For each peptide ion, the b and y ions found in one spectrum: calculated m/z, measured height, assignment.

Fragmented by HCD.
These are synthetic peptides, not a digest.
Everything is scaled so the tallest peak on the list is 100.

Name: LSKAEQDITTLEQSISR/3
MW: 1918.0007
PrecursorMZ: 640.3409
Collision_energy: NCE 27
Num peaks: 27
175.119 10 y(1)
201.123 13 b(2)
262.151 14 y(2)
360.188 3 y(6)^2
375.235 10 y(3)
386.695 19 b(7)^2
416.730 7 y(7)^2
443.237 4 b(8)^2
462.267 35 y(4)
467.254 4 y(8)^2
493.761 14 b(9)^2
517.777 12 y(9)^2
529.298 7 b(5)
544.285 8 b(10)^2
590.326 55 y(5)
631.833 2 y(11)^2
657.357 6 b(6)
719.368 100 y(6)
772.384 38 b(7)
832.452 45 y(7)
859.950 3 y(15)^2
885.468 21 b(8)
933.500 42 y(8)
986.515 12 b(9)
1034.548 45 y(9)
1087.563 14 b(10)
1200.647 3 b(11)

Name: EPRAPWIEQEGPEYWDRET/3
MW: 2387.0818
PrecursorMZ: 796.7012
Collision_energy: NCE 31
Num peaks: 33
120.066 12 y(1)
227.103 38 b(2)
369.190 4 b(6)^2
383.204 11 b(3)
405.209 41 y(3)
425.732 12 b(7)^2
435.193 4 y(6)^2
454.241 14 b(4)
490.253 15 b(8)^2
520.236 49 y(4)
548.241 66 y(8)^2
551.294 5 b(5)
554.283 10 b(9)^2
576.751 21 y(9)^2
618.804 6 b(10)^2
641.273 3 y(10)^2
647.315 5 b(11)^2
705.302 2 y(11)^2
706.315 97 y(5)
737.373 71 b(6)
760.362 4 b(13)^2
850.457 69 b(7)
869.379 76 y(6)
979.500 53 b(8)
998.421 22 y(7)
1095.474 79 y(8)
1107.558 22 b(9)
1152.496 100 y(9)
1236.601 27 b(10)
1281.538 38 y(10)
1293.622 22 b(11)
1409.597 14 y(11)
1538.639 8 y(12)

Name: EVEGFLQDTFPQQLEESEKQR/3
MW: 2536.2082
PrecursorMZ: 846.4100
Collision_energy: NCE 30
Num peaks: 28
175.119 8 y(1)
229.118 21 b(2)
303.178 7 y(2)
358.161 5 b(3)
415.182 8 b(4)
431.272 8 y(3)
560.315 5 y(4)
562.251 10 b(5)
573.791 3 y(9)^2
647.347 14 y(5)
675.335 6 b(6)
686.347 100 y(11)^2
759.881 28 y(12)^2
776.390 13 y(6)
810.405 25 y(13)^2
867.918 45 y(14)^2
905.432 20 y(7)
931.948 47 y(15)^2
988.490 44 y(16)^2
1018.516 17 y(8)
1062.024 8 y(17)^2
1090.535 23 y(18)^2
1146.575 19 y(9)
1155.056 20 y(19)^2
1166.536 3 b(10)
1274.634 6 y(10)
1371.686 57 y(11)
1518.755 6 y(12)

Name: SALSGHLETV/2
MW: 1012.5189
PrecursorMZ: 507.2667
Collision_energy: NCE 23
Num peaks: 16
118.086 42 y(1)
159.076 64 b(2)
219.134 56 y(2)
272.160 28 b(3)
359.193 7 b(4)
428.232 53 y(8)^2
448.727 14 b(9)^2
463.751 4 y(9)^2
553.273 4 b(6)
655.341 29 y(6)
666.357 10 b(7)
742.373 100 y(7)
795.400 64 b(8)
855.457 98 y(8)
896.447 51 b(9)
926.494 4 y(9)

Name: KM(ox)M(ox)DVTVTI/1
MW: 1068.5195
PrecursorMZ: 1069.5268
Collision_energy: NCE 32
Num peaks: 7
276.138 27 b(2)
423.173 26 b(3)
538.200 56 b(4)
637.268 96 b(5)
738.316 58 b(6)
837.384 100 b(7)
938.432 35 b(8)

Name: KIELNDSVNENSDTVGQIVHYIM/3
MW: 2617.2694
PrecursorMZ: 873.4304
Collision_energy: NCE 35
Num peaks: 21
150.058 100 y(1)
242.186 24 b(2)
263.142 24 y(2)
371.229 36 b(3)
484.313 31 b(4)
563.265 72 y(4)
571.788 27 b(10)^2
598.356 25 b(5)
662.333 26 y(5)
672.326 32 b(12)^2
713.383 49 b(6)
775.417 12 y(6)
780.363 26 b(14)^2
800.415 46 b(7)
899.483 90 b(8)
960.497 65 y(8)
1013.526 67 b(9)
1059.566 24 y(9)
1097.043 19 b(20)^2
1142.569 33 b(10)
1178.574 14 b(21)^2

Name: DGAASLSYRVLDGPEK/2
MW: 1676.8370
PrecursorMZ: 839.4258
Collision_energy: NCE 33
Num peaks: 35
147.113 17 y(1)
173.056 16 b(2)
244.093 41 b(3)
276.155 3 y(2)
315.130 11 b(4)
373.208 14 y(3)
402.162 9 b(5)
430.230 100 y(4)
461.225 1 b(9)^2
515.246 2 b(6)
538.790 1 y(9)^2
545.257 15 y(5)
582.306 3 y(10)^2
602.278 1 b(7)
638.848 4 y(11)^2
653.325 1 b(13)^2
658.341 6 y(6)
682.364 11 y(12)^2
717.883 12 y(13)^2
753.402 6 y(14)^2
757.409 5 y(7)
766.373 1 b(15)^2
781.912 32 y(15)^2
913.510 5 y(8)
921.442 7 b(9)
1020.511 5 b(10)
1076.573 11 y(9)
1133.595 21 b(11)
1163.605 22 y(10)
1248.622 69 b(12)
1276.690 9 y(11)
1305.643 13 b(13)
1363.722 16 y(12)
1434.759 5 y(13)
1531.739 6 b(15)

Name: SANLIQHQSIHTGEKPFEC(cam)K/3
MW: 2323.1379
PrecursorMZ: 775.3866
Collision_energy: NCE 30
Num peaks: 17
147.113 12 y(1)
159.076 27 b(2)
273.119 69 b(3)
307.143 49 y(2)
386.203 78 b(4)
499.287 13 b(5)
616.790 17 y(10)^2
680.307 71 y(5)
780.877 30 y(13)^2
849.407 84 y(14)^2
913.436 56 y(15)^2
969.978 100 y(16)^2
994.466 33 y(8)
1009.508 12 b(18)^2
1026.520 14 y(17)^2
1095.514 44 y(9)
1232.573 17 y(10)

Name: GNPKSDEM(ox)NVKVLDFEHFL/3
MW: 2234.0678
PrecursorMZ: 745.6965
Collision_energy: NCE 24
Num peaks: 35
132.102 19 y(1)
172.072 37 b(2)
269.124 9 b(3)
279.170 61 y(2)
397.219 9 b(4)
416.229 48 y(3)
438.182 6 b(8)^2
484.251 8 b(5)
495.203 17 b(9)^2
544.737 16 b(10)^2
545.272 6 y(4)
574.311 19 y(9)^2
599.278 12 b(6)
608.785 8 b(11)^2
623.845 10 y(10)^2
658.319 40 b(12)^2
680.867 10 y(11)^2
692.340 43 y(5)
714.861 19 b(13)^2
754.384 18 y(12)^2
772.375 60 b(14)^2
807.367 19 y(6)
818.906 14 y(13)^2
845.909 7 b(15)^2
876.419 12 y(14)^2
910.430 100 b(16)^2
919.935 82 y(15)^2
920.451 95 y(7)
978.960 36 b(17)^2
983.983 14 y(16)^2
989.399 11 b(9)
1019.520 32 y(8)
1032.509 41 y(17)^2
1088.468 21 b(10)
1147.615 26 y(9)

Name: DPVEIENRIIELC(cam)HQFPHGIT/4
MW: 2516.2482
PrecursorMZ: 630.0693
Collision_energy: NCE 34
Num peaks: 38
120.066 34 y(1)
213.087 100 b(2)
233.150 13 y(2)
290.171 4 y(3)
312.155 48 b(3)
366.171 1 y(9)^3
427.230 19 y(4)
441.198 24 b(4)
468.738 12 y(8)^2
477.238 6 b(8)^2
522.270 10 y(13)^3
524.283 24 y(5)
533.780 2 b(9)^2
548.753 3 y(9)^2
554.282 4 b(5)
574.303 1 y(14)^3
590.322 3 b(10)^2
605.295 6 y(10)^2
612.318 10 y(15)^3
616.309 18 b(15)^3
654.843 2 b(11)^2
655.332 16 y(16)^3
665.332 2 b(16)^3
669.817 3 y(11)^2
671.351 12 y(6)
693.026 20 y(17)^3
726.359 3 y(12)^2
736.041 38 y(18)^3
769.063 20 y(19)^3
782.901 2 y(13)^2
799.410 6 y(7)
801.414 3 y(20)^3
917.973 2 y(15)^2
923.959 4 b(15)^2
936.469 6 y(8)
982.494 2 y(16)^2
1039.036 4 y(17)^2
1103.557 2 y(18)^2

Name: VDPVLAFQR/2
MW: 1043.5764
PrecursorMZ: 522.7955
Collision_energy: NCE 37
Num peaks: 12
175.119 14 y(1)
215.103 11 b(2)
303.178 4 y(2)
312.155 9 b(3)
411.224 2 b(4)
415.748 10 y(7)^2
450.246 15 y(3)
521.283 42 y(4)
634.367 100 y(5)
733.436 31 y(6)
830.488 35 y(7)
945.515 3 y(8)

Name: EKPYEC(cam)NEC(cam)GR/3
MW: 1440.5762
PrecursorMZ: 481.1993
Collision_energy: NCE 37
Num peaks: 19
175.119 22 y(1)
196.589 2 y(3)^2
232.140 69 y(2)
258.145 7 b(2)
324.155 2 b(5)^2
355.198 1 b(3)
392.171 100 y(3)
398.147 1 y(6)^2
461.192 1 b(7)^2
518.261 5 b(4)
521.214 49 y(4)
592.727 2 y(9)^2
635.257 35 y(5)
795.287 15 y(6)
807.334 1 b(6)
921.377 1 b(7)
924.330 9 y(7)
1087.393 7 y(8)
1184.446 1 y(9)

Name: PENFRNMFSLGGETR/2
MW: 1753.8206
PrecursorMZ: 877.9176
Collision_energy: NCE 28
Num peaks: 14
175.119 29 y(1)
276.167 100 y(2)
341.146 6 b(3)
519.252 17 y(5)
634.314 6 y(11)^2
644.315 7 b(5)
719.368 8 y(7)
764.870 93 y(13)^2
866.437 17 y(8)
997.477 18 y(9)
1036.467 8 b(8)
1111.520 23 y(10)
1236.583 9 b(10)
1479.669 47 b(13)

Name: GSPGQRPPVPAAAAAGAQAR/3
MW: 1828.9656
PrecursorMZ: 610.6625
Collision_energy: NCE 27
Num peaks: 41
145.061 7 b(2)
175.119 3 y(1)
242.114 1 b(3)
246.156 3 y(2)
287.159 5 y(6)^2
299.135 2 b(4)
322.677 7 y(7)^2
340.677 1 b(7)^2
358.196 4 y(8)^2
374.215 8 y(3)
389.204 2 b(8)^2
393.714 2 y(9)^2
427.194 1 b(5)
438.738 14 b(9)^2
445.252 13 y(4)
477.759 99 y(11)^2
487.264 10 b(10)^2
502.273 100 y(5)
522.783 13 b(11)^2
558.301 34 b(12)^2
573.310 85 y(6)
583.295 4 b(6)
593.820 43 b(13)^2
624.346 6 y(14)^2
629.339 31 b(14)^2
644.347 68 y(7)
664.857 13 b(15)^2
693.368 4 b(16)^2
702.397 11 y(15)^2
715.385 42 y(8)
728.886 1 b(17)^2
766.426 7 y(16)^2
786.422 30 y(9)
794.937 23 y(17)^2
843.463 35 y(18)^2
857.459 12 y(10)
876.469 61 b(9)
954.512 30 y(11)
1044.558 4 b(11)
1115.596 4 b(12)
1186.633 2 b(13)